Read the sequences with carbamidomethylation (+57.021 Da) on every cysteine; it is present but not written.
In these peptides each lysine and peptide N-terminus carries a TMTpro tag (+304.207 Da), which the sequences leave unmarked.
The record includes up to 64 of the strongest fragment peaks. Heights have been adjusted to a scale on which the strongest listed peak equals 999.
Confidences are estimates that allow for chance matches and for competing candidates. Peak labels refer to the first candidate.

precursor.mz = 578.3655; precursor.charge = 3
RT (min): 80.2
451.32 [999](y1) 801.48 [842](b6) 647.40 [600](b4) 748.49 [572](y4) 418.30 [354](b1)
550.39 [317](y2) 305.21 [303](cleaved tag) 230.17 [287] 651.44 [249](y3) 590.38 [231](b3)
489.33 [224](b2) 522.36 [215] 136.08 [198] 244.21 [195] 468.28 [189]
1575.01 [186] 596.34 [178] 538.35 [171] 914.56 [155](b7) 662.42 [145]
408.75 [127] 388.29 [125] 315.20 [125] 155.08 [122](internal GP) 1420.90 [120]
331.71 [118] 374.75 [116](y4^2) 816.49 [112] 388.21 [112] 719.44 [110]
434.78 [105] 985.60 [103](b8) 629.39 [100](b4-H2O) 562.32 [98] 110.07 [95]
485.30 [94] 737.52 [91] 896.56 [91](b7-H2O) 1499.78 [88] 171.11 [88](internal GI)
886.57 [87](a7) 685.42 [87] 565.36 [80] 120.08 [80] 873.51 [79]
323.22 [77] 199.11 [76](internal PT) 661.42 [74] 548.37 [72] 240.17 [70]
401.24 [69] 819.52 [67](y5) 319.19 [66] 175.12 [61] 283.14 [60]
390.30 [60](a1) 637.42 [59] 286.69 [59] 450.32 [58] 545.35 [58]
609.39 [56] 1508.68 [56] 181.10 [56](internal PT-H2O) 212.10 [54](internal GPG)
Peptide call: LATGPGIAPTVK, 0.99
Elemental formula: C67[13C]14H139N15[15N]4O21; Calculated mass: 1732.0744 Da; Precursor mass error: +0.2 ppm; Explained intensity: 57%; Bond coverage: 10 of 11; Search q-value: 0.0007; Source protein: Filamin-B (Flnb, Q80X90); Stretches of unproven order: P5-G6

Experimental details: Derived from Mus musculus. Sample details: material: chondrocytes; extract: total protein (unenriched); fraction: 04. enzyme=trypsin. Mass spectrometer: Orbitrap Fusion Lumos.